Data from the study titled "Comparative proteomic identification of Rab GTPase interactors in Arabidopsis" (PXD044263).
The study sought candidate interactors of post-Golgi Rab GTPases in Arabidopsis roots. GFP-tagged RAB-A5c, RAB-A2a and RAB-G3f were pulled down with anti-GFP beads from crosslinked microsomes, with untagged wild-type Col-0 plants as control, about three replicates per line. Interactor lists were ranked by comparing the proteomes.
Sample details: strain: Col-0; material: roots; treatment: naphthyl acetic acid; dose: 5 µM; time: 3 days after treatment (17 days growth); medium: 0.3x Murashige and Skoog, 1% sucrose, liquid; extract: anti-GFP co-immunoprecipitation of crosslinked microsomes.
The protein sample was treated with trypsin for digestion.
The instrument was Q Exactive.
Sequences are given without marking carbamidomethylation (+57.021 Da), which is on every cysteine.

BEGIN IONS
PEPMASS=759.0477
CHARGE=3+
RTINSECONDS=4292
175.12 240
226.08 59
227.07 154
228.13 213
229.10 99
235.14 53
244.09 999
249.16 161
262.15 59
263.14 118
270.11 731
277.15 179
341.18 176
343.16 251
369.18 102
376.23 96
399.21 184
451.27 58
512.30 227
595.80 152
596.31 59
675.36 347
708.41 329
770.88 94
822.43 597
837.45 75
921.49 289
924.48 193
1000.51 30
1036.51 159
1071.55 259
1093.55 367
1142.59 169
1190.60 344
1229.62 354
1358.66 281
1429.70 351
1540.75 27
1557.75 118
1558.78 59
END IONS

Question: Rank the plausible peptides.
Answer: DQVYLVQAESAFTDKEYLR (0.99)

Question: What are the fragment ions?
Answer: b2+ = 244.09 | y10+ = 1229.62 | y12+ = 1429.70 | y5+ = 708.41 | y11+ = 1358.66 | y8+ = 1071.55 | b3+ = 343.16 | y1+ = 175.12 | int. QV = 228.13 | y7+ = 924.48 | int. YL = 277.15 | y9+ = 1142.59 | int. YL-CO = 249.16 | b2-NH3+ = 227.07 | int. VY = 263.14 | y13+ = 1557.75 | int. VYL = 376.23 | y13-NH3++ = 770.88 | b2-H2O+ = 226.08 | y3+ = 451.27 | int. VY-CO = 235.14

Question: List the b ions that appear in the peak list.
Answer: b2 and b3.

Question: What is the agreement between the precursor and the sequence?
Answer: The deviation from the calculated m/z of 759.0462 is +2.0 ppm.

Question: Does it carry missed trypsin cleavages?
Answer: Number missed: 1, directly after K15.

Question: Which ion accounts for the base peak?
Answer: The peak at m/z 244.09 is the ion b2+, which here means the first 2 residues (DQ), charge 1+.